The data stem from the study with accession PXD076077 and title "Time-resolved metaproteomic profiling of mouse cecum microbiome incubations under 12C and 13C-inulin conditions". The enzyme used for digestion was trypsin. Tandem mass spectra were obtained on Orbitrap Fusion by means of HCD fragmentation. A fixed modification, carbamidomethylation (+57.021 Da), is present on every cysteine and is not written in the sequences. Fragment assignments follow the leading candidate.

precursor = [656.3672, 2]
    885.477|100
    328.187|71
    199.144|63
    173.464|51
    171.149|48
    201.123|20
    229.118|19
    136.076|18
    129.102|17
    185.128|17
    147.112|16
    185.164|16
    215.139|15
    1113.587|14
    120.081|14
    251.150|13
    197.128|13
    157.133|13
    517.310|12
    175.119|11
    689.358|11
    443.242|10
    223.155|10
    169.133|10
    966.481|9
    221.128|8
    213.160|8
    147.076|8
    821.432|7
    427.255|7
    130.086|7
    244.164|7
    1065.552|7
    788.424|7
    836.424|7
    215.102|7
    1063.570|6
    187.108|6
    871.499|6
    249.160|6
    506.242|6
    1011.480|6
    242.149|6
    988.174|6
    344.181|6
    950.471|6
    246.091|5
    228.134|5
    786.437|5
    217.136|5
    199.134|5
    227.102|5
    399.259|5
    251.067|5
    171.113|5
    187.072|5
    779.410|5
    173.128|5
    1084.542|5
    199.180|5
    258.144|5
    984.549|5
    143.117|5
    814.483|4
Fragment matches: 175.119: y1+ +R; 517.310: y5+; 689.358: y7+ +GD; 788.424: y8+ +V; 885.477: y9+ +P; 443.242: y9++; 984.549: y10+ +V; 1113.587: y11+ +E; 199.144: b2+ +VV; 328.187: b3+ +E; 427.255: b4+ +V; 171.149: a2+; 399.259: a4+; 157.133: int. AL-CO; 169.133: int. VP-CO; 185.128: int. AL; 187.072: int. DA; 197.128: int. VP; 201.123: int. VE-CO; 215.139: int. LT; 229.118: int. VE
First choice: VVEVPVGDALTGR (very high, 99%)
PTMs: none
Chemical formula: C57H98N16O19
Matched intensity: 57%
Cleavages seen: 7 of 12
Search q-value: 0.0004
Measured neutral mass: 1310.720 Da
Order taken from the database: G7-D8, A9-G12